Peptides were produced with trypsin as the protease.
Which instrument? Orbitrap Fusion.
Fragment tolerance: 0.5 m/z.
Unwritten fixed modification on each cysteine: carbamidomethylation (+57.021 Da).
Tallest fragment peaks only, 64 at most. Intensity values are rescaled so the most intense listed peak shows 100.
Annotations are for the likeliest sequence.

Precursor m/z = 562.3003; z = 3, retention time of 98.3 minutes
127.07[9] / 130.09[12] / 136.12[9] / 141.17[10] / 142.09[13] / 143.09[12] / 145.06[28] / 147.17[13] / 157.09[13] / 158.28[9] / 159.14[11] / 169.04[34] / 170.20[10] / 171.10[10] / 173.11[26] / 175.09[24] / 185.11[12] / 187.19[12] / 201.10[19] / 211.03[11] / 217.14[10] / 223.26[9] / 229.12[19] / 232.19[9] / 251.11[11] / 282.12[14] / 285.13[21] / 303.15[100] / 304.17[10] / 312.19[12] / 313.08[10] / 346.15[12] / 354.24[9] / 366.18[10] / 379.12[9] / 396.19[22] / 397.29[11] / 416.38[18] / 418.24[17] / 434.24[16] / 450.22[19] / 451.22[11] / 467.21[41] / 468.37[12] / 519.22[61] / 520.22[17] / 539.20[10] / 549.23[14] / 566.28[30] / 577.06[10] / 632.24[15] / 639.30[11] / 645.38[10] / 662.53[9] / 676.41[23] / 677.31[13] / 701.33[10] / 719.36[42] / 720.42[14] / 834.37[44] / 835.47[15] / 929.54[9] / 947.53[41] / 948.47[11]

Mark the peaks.
a2+ 145.06
y1-H2O+ 157.09
b2+ 173.11
y1+ 175.09
y2-H2O+ 285.13
y2+ 303.15
y3+ 418.24
y4+ 519.22
y4+ isotope 520.22
y5+ 632.24
b7+ 639.30
y6-H2O+ 701.33
y6+ 719.36
y7+ 834.37
y7+ isotope 835.47
y8+ 947.53
y8+ isotope 948.47

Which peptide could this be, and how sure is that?
#1 ATPALNAVLDSLTDQR: 99%

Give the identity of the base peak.
The ion at m/z 303.15 is y2+, corresponding to the last 2 residues (QR), charge 1+.

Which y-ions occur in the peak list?
y1, y2, y3, y4, y5, y6, y7 and y8.

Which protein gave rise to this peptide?
DUF1641 domain-containing protein (MSMEI_2205, I7FAU4), residues 126 to 141 (not unique: other genes encoding it, 1).